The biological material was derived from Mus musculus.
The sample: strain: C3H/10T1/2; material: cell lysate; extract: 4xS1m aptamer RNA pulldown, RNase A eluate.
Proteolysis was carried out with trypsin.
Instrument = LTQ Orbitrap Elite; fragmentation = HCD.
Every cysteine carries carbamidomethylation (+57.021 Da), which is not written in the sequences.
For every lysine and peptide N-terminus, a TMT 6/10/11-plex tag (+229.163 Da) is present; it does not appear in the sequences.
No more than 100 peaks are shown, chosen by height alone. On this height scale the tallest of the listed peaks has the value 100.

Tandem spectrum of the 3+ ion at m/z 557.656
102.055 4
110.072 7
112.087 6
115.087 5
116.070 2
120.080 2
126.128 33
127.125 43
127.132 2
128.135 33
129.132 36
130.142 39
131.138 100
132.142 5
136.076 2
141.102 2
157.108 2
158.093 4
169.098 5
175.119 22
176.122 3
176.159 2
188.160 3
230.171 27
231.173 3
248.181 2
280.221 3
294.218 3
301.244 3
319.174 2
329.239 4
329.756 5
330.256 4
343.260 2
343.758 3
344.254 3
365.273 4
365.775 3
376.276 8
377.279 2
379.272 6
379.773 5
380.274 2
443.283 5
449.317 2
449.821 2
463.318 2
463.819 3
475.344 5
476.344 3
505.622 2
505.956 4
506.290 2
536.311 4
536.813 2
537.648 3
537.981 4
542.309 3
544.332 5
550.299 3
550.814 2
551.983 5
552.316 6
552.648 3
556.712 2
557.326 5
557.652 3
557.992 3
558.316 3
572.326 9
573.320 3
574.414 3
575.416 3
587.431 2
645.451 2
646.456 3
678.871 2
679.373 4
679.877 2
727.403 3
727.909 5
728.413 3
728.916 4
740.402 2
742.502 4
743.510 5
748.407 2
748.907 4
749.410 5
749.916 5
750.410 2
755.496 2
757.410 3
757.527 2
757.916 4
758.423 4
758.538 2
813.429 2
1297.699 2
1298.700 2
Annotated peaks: immonium E (102.055) | immonium R-NH3 (112.087) | reporter ion (126.128) | reporter ion (127.125) | reporter ion (127.132) | reporter ion (128.135) | reporter ion (129.132) | reporter ion (130.142) | reporter ion (131.138) | reporter ion M+1 (132.142) | y1-H2O (157.108) | y1-NH3 (158.093) | y1 (175.119) | y1 M+1 (176.122) | intact tag (230.171) | intact tag M+1 (231.173) | a1 (301.244) | b1 (329.239) | b2 (443.283) | a3 (544.332) | b7^2+ (550.299) | prec-NH3^3+ (551.983) | prec-NH3^3+ M+1 (552.316) | prec-NH3^3+ M+2 (552.648) | prec^3+ (557.652) | prec^3+ M+1 (557.992) | b3 (572.326) | b10-NH3^2+ (740.402) | y6-NH3 (813.429)
Sequence: VNELREELQRR
Confidence: almost certain, 99%
Modified residues: only the fixed ones | Elemental formula: C67[13C]4H124N23[15N]O22 | Intensity explained: 64% | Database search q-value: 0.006 | From protein: Heterogeneous nuclear ribonucleoprotein U-like protein 1 (Hnrnpul1, Q8VDM6) | Position in protein: 8-18 | Neutral mass: 1669.946 Da | Residues whose order the peaks leave open: L4-E7, L8-R10